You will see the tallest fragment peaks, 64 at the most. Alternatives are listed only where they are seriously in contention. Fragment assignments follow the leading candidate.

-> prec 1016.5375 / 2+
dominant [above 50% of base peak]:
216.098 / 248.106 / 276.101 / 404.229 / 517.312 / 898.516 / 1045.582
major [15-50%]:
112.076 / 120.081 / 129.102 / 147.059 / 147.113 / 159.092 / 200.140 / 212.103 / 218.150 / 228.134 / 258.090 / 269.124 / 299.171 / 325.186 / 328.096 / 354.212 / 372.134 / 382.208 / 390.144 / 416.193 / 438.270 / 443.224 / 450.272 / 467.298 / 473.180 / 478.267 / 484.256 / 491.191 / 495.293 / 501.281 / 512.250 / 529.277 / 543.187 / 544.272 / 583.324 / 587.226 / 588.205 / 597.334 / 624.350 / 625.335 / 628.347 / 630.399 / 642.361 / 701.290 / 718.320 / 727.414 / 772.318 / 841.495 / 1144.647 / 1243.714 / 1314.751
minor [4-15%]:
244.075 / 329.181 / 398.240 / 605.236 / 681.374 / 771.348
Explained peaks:
147.113	y1 +K
218.150	y2 +A
404.229	y3 +W
517.312	y4 +L
630.399	y5 +L
841.495	y7 +PN
898.516	y8 +G
1045.582	y9 +F
1144.647	y10 +V
1243.714	y11 +V
1314.751	y12 +A
276.101	b2 +(+43.01)-MT
390.144	b3 +N
491.191	b4 +T
605.236	b5 +N
718.320	b6 +L
129.102	y1-18
200.140	y2-18
727.414	y6-17
258.090	b2-18
372.134	b3-18
473.180	b4-18
587.226	b5-18
588.205	b5-17
701.290	b6-17
771.348	b7-18
147.059	a1
248.106	a2
212.103	internal-PN
216.098	internal-TN
228.134	internal-NL
269.124	internal-GPN
299.171	internal-NLA
325.186	internal-PNL
329.181	internal-TNL
382.208	internal-GPNL
398.240	internal-NLAV
416.193	internal-FGPN
438.270	internal-PNLL
443.224	internal-NTNL
624.350	internal-PNLLW
120.081	imm F
159.092	imm W
Peptide call: (+43.01)-MTNTNLAVVFGPNLLWAK (0.99)
Molecular formula: C93H146N24O25S | Calculated mass: 2031.0612 Da | Matched intensity: 76% | From protein: Rho GTPase-activating protein 1 (ARHGAP1, Q07960) | Protein positions: 387-404 | Observed mass: 2031.060 Da | Order not shown by the fragments: M1-T2, P12-N13

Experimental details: Sample species: Homo sapiens. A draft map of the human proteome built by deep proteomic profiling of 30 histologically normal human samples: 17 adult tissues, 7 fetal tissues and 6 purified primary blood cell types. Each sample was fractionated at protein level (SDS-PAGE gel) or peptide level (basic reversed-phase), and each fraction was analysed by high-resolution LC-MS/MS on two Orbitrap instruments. Sample details: clinical group: histologically normal; time: adult; material: platelets; extract: SDS-PAGE gel protein fractionation; method: gel fractionation, LTQ Orbitrap Velos; fraction: 27. Proteins were proteolysed with trypsin. Ion dissociation was performed by HCD.